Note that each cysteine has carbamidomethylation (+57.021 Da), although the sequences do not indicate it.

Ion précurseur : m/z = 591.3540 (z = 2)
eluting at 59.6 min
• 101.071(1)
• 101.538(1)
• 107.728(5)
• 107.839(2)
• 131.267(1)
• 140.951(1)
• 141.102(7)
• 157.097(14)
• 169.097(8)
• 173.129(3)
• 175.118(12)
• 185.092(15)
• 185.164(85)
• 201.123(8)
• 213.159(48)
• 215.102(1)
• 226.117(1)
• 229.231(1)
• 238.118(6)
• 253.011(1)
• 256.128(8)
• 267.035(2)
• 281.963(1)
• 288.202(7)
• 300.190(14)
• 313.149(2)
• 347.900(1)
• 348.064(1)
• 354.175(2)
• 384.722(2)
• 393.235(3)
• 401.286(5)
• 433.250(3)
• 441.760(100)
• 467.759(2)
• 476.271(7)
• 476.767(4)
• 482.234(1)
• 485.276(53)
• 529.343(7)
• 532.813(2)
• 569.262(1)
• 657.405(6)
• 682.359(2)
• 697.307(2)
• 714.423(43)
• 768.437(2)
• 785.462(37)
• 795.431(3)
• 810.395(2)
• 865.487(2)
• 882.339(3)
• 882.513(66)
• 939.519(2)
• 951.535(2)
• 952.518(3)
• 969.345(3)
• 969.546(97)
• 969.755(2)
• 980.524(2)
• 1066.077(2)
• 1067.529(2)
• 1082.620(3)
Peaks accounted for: 175.12 = y1 +R, 288.20 = y2 +L, 401.29 = y3 +L, 529.34 = y4 +Q, 657.41 = y5 +Q, 714.42 = y6 +G, 785.46 = y7 +A, 393.24 = y7 2+, 882.51 = y8 +P, 441.76 = y8 2+, 969.55 = y9 +S, 485.28 = y9 2+, 1082.62 = y10 +I, 213.16 = b2 +VI, 300.19 = b3 +S, 768.44 = y7-NH3, 384.72 = y7-NH3 2+, 865.49 = y8-NH3, 433.25 = y8-NH3 2+, 951.54 = y9-H2O, 952.52 = y9-NH3, 476.27 = y9-H2O 2+, 476.77 = y9-NH3 2+, 532.81 = y10-H2O 2+, 185.16 = a2, 141.10 = int. PA-CO, 157.10 = int. SP-CO, 169.10 = int. PA, 173.13 = int. IS-CO, 185.09 = int. SP, 201.12 = int. IS, 226.12 = int. PAG, 238.12 = int. SPA-H2O, 256.13 = int. SPA, 313.15 = int. SPAG, 354.18 = int. PAGQ, 482.23 = int. PAGQQ, 101.07 = Imm-Q
Best candidate: VISPAGQQLLR
Reliability: 0.99
Could also be: -
PTMs: none
Precursor mass error: +0.5 ppm
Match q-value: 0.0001
Protein match: glutamate synthase (ferredoxin) (AXG93_3217s1470, A0A176VWF3)
Protein positions: 1572-1582
Measured neutral mass: 1180.693 Da

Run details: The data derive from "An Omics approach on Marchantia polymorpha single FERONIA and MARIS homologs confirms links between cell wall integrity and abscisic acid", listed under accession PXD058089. Source organism: Marchantia polymorpha. Conditions of this sample: run type: fraction series; material: thallus with rhizoids; pooled conditions: Tak-1, Tak-2, Mpfer-1, Mpmri-1; extract: strong cation exchange fractionation; fraction: SCX fraction 7. Proteins were cut into peptides with trypsin. Run on Q Exactive Plus, fragmented with HCD.